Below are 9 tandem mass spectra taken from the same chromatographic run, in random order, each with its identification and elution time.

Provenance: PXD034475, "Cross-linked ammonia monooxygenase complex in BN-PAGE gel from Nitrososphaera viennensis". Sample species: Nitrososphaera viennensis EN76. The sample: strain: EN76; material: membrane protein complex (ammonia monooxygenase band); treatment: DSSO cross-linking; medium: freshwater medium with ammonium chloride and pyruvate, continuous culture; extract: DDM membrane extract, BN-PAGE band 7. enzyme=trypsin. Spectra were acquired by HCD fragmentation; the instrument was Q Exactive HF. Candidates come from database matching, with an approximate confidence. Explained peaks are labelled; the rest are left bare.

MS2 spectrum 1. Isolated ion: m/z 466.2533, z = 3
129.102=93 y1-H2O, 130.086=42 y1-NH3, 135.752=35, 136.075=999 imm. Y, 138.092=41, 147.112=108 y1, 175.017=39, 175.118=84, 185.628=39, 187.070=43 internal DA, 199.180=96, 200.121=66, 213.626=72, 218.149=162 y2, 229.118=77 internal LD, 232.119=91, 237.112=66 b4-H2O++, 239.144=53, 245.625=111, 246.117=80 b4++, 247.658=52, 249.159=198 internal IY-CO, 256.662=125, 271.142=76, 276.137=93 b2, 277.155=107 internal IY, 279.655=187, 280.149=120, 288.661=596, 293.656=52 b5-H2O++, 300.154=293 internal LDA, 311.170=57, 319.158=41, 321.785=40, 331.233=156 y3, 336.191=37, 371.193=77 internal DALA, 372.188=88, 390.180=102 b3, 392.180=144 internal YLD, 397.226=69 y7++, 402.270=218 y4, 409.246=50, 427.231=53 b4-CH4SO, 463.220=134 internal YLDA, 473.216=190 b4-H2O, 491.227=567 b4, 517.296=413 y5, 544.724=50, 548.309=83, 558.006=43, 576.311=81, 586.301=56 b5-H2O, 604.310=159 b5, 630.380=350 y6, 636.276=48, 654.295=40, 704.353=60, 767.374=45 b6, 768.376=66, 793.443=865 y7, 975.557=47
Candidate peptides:
1) M[Oxidation]KNTIYLDALAK 0.99
Retention time: 47.9 min

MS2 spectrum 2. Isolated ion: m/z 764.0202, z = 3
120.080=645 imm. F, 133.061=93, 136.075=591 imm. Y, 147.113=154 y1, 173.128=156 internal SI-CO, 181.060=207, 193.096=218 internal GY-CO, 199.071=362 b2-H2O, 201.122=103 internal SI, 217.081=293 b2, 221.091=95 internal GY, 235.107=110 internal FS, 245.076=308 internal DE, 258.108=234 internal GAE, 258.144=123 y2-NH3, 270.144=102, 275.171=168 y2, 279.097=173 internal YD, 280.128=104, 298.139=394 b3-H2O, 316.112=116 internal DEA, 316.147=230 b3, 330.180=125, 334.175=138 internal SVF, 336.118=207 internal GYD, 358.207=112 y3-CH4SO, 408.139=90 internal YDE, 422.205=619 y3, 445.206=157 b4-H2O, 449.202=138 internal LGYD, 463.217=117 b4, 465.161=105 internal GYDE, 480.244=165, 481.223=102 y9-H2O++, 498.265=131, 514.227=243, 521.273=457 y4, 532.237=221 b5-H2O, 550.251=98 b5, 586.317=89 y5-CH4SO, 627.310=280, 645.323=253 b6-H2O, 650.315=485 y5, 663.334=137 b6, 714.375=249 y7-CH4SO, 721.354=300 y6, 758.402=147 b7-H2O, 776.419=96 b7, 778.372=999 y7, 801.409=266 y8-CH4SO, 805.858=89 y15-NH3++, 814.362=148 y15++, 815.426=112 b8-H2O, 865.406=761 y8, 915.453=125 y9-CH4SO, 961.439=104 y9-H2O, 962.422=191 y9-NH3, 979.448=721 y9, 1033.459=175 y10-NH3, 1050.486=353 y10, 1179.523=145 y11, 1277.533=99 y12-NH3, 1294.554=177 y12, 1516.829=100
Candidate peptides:
1) ESVFSILGYDEANSGAEVM[Oxidation]QK 0.99
Retention time: 90.5 min

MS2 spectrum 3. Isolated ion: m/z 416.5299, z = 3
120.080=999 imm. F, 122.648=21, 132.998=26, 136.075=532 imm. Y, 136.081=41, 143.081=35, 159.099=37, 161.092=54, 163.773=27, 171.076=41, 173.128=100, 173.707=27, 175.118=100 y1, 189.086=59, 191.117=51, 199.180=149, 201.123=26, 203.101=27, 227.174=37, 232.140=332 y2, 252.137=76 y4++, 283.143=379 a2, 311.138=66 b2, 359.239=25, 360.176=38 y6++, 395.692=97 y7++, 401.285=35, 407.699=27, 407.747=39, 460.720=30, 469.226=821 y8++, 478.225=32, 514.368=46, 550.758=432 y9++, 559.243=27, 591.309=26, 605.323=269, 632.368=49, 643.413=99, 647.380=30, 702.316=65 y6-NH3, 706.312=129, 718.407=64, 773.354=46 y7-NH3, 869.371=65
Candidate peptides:
1) FYFATDRDGR 0.99
Retention time: 41.8 min

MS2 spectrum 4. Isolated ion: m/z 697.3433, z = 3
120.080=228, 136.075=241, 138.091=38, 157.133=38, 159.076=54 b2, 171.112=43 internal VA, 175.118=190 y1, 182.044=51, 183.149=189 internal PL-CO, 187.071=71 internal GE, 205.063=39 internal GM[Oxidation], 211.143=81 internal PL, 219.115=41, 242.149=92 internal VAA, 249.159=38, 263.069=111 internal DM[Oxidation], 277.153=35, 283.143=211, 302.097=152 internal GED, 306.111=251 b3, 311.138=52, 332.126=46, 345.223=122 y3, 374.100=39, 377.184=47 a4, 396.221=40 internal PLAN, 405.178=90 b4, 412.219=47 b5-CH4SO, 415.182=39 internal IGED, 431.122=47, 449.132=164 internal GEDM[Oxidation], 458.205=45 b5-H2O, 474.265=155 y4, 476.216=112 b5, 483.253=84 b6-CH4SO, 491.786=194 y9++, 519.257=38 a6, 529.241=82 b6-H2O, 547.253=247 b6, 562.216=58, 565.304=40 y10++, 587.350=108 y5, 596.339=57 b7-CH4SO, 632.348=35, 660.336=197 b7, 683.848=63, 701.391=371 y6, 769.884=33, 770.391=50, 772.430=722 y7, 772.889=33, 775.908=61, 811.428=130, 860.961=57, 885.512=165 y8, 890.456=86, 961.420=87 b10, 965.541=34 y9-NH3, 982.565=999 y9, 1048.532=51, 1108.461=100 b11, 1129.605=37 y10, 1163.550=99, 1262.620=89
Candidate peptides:
1) TGM[Oxidation]VAAIGEDM[Oxidation]PLANIEAVR 0.99
Retention time: 73.6 min

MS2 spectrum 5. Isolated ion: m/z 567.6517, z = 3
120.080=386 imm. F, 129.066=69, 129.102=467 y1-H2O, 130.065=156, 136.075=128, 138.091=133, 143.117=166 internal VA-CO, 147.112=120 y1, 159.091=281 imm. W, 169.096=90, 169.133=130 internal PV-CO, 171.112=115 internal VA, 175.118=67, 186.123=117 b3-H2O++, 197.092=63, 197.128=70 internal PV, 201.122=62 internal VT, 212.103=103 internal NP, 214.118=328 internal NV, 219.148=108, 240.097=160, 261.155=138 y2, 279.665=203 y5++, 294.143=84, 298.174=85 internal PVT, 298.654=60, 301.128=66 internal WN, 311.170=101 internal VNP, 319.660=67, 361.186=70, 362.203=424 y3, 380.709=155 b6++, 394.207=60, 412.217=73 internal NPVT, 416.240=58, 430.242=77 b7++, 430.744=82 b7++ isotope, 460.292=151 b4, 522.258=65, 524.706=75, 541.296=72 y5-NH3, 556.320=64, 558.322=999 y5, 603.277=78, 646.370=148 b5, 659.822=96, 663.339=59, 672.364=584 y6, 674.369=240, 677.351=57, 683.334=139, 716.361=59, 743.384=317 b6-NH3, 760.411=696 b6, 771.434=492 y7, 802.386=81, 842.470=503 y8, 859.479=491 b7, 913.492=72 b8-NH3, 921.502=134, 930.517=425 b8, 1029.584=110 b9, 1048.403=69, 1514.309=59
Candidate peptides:
1) KLFAWNVAVNPVTNK 0.99
Retention time: 68.1 min

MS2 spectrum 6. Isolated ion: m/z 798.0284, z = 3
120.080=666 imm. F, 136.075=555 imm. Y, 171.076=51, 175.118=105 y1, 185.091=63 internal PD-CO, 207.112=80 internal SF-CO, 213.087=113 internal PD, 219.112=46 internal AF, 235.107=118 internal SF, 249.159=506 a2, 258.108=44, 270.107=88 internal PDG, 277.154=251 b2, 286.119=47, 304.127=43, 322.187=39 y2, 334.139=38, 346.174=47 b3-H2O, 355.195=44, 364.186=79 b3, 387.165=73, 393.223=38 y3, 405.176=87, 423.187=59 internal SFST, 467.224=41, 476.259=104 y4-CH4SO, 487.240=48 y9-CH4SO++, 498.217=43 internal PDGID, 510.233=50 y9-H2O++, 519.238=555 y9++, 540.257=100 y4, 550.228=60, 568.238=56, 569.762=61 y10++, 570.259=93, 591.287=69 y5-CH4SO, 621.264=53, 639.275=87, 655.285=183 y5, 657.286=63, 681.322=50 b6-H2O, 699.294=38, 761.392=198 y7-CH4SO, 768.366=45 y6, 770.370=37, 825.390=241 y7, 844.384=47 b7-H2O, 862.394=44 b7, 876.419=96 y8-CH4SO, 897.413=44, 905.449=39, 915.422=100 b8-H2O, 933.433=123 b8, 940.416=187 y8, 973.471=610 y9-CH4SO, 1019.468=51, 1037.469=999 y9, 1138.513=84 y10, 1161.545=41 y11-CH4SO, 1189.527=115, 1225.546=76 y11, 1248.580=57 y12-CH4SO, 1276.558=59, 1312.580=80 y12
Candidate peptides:
1) IYSFSTYAFSSTPDGIDM[Oxidation]AFR 0.99
Retention time: 97.4 min

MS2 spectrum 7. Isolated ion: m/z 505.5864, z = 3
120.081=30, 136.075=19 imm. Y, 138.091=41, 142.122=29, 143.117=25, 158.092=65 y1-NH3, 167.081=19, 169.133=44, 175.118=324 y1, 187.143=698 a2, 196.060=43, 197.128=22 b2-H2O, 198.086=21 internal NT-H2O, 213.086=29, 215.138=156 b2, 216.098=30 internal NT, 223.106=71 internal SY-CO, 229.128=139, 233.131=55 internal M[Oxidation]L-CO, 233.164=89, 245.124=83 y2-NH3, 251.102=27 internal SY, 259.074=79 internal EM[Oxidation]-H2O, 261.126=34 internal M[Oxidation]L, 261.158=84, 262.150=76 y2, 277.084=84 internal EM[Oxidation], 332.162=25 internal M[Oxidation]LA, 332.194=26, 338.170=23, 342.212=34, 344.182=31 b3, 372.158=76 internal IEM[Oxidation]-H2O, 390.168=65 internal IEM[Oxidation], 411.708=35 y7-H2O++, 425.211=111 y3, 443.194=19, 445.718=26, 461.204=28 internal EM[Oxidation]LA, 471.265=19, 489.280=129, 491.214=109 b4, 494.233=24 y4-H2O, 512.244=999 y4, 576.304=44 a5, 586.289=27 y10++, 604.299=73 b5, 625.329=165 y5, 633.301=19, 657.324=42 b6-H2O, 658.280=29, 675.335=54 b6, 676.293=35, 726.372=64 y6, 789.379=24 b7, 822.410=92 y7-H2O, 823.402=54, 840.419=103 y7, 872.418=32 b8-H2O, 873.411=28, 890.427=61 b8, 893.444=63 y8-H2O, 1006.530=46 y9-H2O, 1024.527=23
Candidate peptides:
1) TIEM[Oxidation]LANTISYSR 0.99
Retention time: 66.8 min

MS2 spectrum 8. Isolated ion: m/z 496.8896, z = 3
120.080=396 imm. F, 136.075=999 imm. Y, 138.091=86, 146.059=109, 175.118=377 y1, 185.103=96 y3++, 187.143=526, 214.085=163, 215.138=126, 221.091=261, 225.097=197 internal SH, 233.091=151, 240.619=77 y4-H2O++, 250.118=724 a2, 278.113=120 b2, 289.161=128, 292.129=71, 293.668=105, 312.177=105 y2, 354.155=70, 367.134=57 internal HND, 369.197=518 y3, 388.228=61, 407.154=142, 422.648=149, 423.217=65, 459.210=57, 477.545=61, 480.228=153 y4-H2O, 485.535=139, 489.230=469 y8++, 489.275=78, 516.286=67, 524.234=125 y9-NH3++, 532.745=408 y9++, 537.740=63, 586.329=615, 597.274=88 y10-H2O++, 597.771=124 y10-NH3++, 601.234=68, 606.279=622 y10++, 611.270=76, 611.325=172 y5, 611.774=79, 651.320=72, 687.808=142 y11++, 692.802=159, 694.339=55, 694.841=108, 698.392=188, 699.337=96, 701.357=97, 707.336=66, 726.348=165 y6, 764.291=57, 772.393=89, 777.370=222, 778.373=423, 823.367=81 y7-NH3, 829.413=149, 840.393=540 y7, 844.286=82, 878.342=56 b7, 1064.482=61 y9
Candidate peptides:
1) NYFSHNDLEGHR 0.99
Retention time: 29.9 min

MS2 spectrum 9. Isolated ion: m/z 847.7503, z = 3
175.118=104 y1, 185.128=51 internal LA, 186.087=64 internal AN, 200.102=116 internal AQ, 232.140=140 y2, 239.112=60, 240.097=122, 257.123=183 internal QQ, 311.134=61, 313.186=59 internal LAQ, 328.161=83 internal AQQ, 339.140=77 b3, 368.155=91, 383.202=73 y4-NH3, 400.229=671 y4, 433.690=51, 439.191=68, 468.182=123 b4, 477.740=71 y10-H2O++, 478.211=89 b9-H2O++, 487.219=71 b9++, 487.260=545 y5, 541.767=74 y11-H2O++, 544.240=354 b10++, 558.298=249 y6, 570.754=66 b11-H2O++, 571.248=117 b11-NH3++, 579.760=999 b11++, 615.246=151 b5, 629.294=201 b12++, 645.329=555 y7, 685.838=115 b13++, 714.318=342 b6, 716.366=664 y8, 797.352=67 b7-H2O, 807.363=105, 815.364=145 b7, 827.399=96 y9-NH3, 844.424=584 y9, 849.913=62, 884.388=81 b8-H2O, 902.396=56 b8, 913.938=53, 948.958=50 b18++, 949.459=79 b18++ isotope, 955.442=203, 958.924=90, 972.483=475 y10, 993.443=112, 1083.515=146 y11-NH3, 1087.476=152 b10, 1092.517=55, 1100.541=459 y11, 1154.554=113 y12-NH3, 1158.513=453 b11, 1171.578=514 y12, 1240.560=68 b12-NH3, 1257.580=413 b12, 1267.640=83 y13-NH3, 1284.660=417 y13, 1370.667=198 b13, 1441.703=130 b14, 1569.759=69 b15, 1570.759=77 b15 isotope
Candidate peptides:
1) NSHEFVTSANAVLAQQQASASPAGR 0.99
Retention time: 56.3 min